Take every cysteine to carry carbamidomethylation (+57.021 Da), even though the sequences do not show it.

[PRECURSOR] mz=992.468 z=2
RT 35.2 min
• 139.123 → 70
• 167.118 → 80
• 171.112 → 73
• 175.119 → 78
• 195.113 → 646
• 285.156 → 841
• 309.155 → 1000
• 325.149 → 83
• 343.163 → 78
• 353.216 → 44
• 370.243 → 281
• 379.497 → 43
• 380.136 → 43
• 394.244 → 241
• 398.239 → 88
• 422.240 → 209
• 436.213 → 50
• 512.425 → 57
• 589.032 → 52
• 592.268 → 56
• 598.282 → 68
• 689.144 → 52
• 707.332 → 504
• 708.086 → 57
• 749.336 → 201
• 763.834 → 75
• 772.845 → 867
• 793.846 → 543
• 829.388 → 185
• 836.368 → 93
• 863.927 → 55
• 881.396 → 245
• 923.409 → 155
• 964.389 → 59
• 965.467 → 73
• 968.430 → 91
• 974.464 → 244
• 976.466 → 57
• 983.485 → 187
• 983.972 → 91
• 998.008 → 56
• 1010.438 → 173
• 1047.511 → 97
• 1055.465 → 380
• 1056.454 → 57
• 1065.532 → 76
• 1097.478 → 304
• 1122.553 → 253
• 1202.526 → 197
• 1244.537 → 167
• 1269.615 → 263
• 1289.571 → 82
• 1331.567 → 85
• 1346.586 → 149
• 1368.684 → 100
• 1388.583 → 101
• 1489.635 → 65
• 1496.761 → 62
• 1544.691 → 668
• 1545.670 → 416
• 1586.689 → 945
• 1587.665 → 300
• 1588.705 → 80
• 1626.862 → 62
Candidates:
1. (ac)-LGNLPTGSFSSSSPSSSSSR: 99%
Molecular formula: C81H130N24O34 | Calculated mass: 1982.9181 Da | Taxon: Homo sapiens
Annotation: 175.12 = y1+; 195.11 = b2-H2O+; 285.16 = internal GNL; 309.16 = b3-H2O+; 343.16 = internal PTGS; 422.24 = b4-H2O+; 436.21 = y4+; 592.27 = y6-H2O+; 707.33 = y7+; 763.83 = y16-H2O++; 772.85 = y16++; 829.39 = y17++; 881.40 = y9+; 968.43 = y10+; 1055.47 = y11+; 1202.53 = y12+; 1289.57 = y13+; 1346.59 = y14+; 1544.69 = y16+

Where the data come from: Species sampled: Homo sapiens. The protease used was trypsin. The data were collected using HCD fragmentation.